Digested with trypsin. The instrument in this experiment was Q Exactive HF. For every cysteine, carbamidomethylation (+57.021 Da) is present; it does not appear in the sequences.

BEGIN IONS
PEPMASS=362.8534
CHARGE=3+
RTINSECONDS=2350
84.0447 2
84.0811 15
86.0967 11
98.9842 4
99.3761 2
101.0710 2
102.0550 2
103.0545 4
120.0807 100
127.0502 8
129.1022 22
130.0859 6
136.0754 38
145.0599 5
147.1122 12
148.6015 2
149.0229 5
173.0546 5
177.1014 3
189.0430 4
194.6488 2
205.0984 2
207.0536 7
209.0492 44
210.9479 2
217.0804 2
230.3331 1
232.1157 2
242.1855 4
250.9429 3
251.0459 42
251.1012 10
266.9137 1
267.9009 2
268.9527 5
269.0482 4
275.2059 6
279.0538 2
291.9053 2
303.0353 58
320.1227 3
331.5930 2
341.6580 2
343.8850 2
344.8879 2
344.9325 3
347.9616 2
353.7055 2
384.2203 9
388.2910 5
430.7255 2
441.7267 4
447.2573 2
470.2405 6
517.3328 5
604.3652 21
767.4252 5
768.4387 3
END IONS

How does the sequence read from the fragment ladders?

At charge 3+, a precursor m/z of 362.8534 gives a neutral mass of 1085.538 Da.

y series (read from the C-terminus; start 19.018, water plus a proton):
y1 147.1122: +128.0944 = K
y2 275.2059: +128.0937 = K
y3 388.2910: +113.0851 = L/I
y4 517.3328: +129.0418 = E
y5 604.3652: +87.0324 = S
y6 767.4252: +163.0600 = Y
The whole peptide (MH+) lies 319.12 above the last y ion, matching unidentified residues

b-ion series, N-terminus onward, starting at 1.007 (a proton):
b2 205.0984: +204.0911 = a gap that may be F + G (this step gives no order)
b3 320.1227: +115.0243 = D

These steps get as far as <gap 204.0911>DYSELKK, leaving the gaps open. Leu and Ile weigh the same, so both are written L.

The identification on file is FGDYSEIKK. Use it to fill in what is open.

204.0911 = FG (calculated 204.090)
Its calculated mass is 1085.539 Da, and the precursor gives 1085.538.

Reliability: 99%
Peaks accounted for: 120.08 imm(F); 136.08 imm(Y); 129.10 y1-H2O; 604.37 y5; 84.08 imm(K-NH3); 147.11 y1; 86.10 imm(L/I); 251.10 internal YS; 384.22 y6^2+; 130.09 y1-NH3; 275.21 y2; 470.24 y8^2+; 767.43 y6; 388.29 y3; 517.33 y4; 173.05 internal GD; 145.06 internal GD-CO; 242.19 internal IK; 441.73 y7^2+; 320.12 b3; 177.10 a2; 84.04 imm(E-H2O); 205.10 b2; 102.06 imm(E); 217.08 internal SE; 194.65 y3^2+